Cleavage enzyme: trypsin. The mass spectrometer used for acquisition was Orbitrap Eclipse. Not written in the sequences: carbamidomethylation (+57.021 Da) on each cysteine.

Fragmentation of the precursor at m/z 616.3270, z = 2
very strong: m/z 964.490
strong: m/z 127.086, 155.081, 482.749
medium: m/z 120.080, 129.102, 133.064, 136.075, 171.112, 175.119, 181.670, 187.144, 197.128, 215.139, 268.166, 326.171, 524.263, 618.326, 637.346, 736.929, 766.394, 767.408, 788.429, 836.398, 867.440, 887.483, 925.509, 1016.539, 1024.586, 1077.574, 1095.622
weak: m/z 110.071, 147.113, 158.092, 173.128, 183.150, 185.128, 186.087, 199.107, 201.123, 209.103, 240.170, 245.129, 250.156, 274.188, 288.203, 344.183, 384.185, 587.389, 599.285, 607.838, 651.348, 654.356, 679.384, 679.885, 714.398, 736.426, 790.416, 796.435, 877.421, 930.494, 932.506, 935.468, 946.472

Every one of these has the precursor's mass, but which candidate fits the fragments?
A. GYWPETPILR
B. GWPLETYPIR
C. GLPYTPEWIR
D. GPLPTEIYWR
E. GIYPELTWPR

Candidate D: GPLPTEIYWR. b and y ions that find a matching peak: 2 for A, 2 for B, 6 for C, 10 for D and 2 for E.

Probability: 99%
Assignments:
m/z 964.49: y7
m/z 155.08: b2
m/z 482.75: y7++
m/z 127.09: a2
m/z 867.44: y6
m/z 175.12: y1
m/z 766.39: y5
m/z 1077.57: y8
m/z 136.08: imm Y
m/z 637.35: y4
m/z 326.17: internal TEI-H2O
m/z 268.17: b3
m/z 524.26: y3
m/z 171.11: internal PT-CO
m/z 240.17: a3
m/z 199.11: internal PT
m/z 158.09: y1-NH3
m/z 344.18: internal TEI
m/z 250.16: b3-H2O
m/z 946.47: y7-H2O